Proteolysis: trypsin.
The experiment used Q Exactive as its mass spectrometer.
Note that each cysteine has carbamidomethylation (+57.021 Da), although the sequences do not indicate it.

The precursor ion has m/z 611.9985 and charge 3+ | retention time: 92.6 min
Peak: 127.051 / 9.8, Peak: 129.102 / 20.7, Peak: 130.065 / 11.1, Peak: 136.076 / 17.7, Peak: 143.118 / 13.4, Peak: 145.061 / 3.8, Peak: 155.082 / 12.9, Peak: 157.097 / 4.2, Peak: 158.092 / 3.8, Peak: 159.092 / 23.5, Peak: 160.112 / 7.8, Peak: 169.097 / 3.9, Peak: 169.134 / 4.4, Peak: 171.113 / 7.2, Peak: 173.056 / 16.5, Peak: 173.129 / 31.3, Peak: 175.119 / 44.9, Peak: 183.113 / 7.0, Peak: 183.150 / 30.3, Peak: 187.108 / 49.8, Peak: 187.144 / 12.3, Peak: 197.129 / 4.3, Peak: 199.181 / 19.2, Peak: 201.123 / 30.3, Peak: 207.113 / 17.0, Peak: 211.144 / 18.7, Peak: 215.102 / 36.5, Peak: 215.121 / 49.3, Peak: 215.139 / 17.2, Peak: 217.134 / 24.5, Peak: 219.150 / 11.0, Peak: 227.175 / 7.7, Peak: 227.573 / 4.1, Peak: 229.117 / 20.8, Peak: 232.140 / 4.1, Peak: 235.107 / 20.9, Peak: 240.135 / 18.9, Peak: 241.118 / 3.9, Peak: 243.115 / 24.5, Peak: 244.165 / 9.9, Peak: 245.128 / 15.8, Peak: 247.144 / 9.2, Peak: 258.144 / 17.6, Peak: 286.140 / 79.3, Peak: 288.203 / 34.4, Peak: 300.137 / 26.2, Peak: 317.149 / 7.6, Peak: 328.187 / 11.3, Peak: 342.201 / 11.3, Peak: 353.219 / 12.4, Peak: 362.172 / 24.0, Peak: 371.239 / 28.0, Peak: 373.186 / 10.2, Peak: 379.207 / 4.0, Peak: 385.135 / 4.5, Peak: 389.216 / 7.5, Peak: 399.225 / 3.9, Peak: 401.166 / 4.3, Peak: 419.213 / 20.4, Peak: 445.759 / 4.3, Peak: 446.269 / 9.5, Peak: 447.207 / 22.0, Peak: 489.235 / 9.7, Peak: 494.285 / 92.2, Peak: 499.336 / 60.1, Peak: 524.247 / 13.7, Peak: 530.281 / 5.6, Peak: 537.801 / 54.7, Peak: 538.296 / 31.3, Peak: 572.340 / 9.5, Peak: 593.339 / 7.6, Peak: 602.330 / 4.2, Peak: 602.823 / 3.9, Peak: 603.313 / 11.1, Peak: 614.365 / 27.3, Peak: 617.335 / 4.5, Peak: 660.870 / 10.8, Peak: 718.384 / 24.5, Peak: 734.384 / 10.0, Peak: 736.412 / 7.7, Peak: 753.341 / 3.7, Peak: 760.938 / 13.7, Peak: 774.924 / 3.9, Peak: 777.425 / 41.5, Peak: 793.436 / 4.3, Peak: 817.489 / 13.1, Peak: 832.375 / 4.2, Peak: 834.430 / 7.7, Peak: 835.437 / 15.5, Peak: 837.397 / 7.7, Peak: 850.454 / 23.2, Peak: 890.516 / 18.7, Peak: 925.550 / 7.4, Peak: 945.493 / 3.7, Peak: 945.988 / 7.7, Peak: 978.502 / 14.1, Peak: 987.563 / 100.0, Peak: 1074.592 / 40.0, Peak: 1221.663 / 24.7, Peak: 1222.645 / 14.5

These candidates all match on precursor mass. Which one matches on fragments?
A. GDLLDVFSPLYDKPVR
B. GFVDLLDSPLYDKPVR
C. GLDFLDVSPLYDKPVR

A.

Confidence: secure, 99%
Marked peaks:
ion	m/z
y8	987.563
y8(2+)	494.285
b3	286.140
y4	499.336
y9(2+)	537.801
int DV-CO	187.108
y1	175.119
y6	777.425
y9	1074.592
int DV	215.102
int PL-CO	183.150
int DL-CO	201.123
y3	371.239
y5	614.365
y10	1221.663
y12(2+)	718.384
int DVF	362.172
int FS	235.107
int DL	229.117
int LL-CO	199.181
int PL	211.144
y7	890.516
Imm-Y	136.076
a3	258.144
int FS-CO	207.113
b2	173.056
int LDV	328.187
int DLL	342.201
int VF-CO	219.150
y11(2+)	660.870
int PLYD	489.235
int VF	247.144
int LL	227.175
y6(2+)	389.216
int PV-CO	169.134
y7(2+)	445.759
int PV	197.129
y10-H2O(2+)	602.330
b4	399.225
y10-NH3(2+)	602.823
y13(2+)	774.924
y1-NH3	158.092
a2	145.061